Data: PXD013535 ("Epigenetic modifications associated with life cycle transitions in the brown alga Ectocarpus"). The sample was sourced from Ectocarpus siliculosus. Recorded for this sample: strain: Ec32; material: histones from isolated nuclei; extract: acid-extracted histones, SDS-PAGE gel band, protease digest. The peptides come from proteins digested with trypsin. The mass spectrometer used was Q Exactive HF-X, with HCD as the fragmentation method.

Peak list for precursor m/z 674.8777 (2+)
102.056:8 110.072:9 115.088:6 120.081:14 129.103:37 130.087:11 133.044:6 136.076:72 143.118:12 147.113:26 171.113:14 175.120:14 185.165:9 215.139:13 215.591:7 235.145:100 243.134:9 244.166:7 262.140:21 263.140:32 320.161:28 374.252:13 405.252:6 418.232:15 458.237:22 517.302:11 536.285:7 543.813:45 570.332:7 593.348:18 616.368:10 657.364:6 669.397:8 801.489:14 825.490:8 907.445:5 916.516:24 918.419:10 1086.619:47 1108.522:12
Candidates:
1) YVGLDGKVVGVDK	0.99
PTMs: none; Chemical formula: C61H101N15O19; Theoretical neutral mass: 1347.7398 Da; Precursor mass error: +0.8 ppm; Matched intensity: 72%; Backbone bonds with an ion: 10 of 12; Protein: transketolase (Esi_0002_0327, D7FQF5); Species: Ectocarpus siliculosus; Measured neutral mass: 1347.741 Da
Fragment ions:
147.11	y1
262.14	y2
418.23	y4
517.30	y5
616.37	y6
801.49	y8
916.52	y9
1086.62	y11
543.81	y11^2
593.35	y12^2
263.14	b2
320.16	b3
129.10	y1-H2O
130.09	y1-NH3
235.15	a2
143.12	internal GL-CO
171.11	internal GL
136.08	Y immonium